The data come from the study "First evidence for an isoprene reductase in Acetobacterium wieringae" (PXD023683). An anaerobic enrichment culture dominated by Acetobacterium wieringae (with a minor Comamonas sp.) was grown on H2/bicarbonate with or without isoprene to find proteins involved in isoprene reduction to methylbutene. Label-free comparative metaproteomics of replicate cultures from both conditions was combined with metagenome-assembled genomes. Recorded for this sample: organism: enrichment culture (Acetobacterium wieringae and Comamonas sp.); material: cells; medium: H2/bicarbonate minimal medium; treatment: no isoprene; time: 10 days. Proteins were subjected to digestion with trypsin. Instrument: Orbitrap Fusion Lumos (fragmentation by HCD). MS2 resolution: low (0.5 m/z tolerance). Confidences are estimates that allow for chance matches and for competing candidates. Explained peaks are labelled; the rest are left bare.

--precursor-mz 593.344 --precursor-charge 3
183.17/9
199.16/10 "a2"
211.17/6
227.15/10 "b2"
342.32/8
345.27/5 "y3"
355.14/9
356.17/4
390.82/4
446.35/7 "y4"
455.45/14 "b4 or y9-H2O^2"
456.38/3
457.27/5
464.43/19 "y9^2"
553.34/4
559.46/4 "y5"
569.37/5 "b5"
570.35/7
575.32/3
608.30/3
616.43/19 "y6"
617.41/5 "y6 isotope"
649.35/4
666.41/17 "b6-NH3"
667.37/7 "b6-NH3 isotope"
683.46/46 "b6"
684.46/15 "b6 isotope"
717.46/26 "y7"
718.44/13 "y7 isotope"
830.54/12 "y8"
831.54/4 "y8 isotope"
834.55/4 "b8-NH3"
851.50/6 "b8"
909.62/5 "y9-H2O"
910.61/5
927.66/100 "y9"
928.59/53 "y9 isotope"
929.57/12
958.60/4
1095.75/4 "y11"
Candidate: ILLDNNPAPLTGLTGLR
Match confidence: confident, 99%
Other contenders: none
Modifications: none; Elemental formula: C79H136N22O24; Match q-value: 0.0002; Precursor neutral mass: 1777.010 Da; Order not fixed by the main ion series: L3-N5, P7-A8, G15-R17